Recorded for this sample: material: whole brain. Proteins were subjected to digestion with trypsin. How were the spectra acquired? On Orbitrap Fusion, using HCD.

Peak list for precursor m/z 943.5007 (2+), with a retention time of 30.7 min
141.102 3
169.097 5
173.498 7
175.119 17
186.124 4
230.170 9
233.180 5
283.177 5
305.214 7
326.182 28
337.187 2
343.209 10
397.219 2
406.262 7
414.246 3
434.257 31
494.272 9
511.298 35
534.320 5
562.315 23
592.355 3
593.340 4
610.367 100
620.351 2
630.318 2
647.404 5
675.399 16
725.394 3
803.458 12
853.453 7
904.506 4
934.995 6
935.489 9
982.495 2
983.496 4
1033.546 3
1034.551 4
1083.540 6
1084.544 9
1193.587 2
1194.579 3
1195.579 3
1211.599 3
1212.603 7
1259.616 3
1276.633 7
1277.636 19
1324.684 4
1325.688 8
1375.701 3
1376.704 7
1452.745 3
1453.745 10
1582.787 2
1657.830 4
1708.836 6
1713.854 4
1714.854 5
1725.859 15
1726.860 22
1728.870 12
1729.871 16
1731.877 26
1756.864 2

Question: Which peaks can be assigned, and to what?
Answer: 175.119 y1 +R, 343.209 y3 +PA, 414.246 y4 +A, 511.298 y5 +P, 610.367 y6 +V, 725.394 y7 +D, 853.453 y8 +Q, 982.495 y9 +E, 1083.540 y10 +T, 1211.599 y11 +Q, 1324.684 y12 +L, 1452.745 y13 +Q, 434.257 b1 +(tmtpro)-E, 562.315 b2 +Q, 675.399 b3 +L, 803.458 b4 +Q, 904.506 b5 +T, 1033.546 b6 +E, 1276.633 b8 +QD, 1375.701 b9 +V, 326.182 y3-NH3, 397.219 y4-NH3, 494.272 y5-NH3, 593.340 y6-NH3, 1193.587 y11-H2O, 1194.579 y11-NH3, 1259.616 b8-NH3, 406.262 a1, 534.320 a2, 647.404 a3, 934.995 p-NH3++, 141.102 int(PA-CO), 169.097 int(PA), 337.187 int(PAPA), 305.214 whole tag, 1195.579 y11-NH3 iso1

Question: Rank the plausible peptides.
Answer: (tmtpro)-EQLQTEQDVPAPAR - almost certain, 99%

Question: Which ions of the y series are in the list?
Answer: y1, y3, y4, y5, y6, y7, y8, y9, y10, y11, y12 and y13.

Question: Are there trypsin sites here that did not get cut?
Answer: No missed cleavages.

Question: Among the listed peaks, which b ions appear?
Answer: b1, b2, b3, b4, b5, b6, b8 and b9.

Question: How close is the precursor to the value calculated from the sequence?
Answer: Calc. m/z 943.5006, error +0.1 ppm.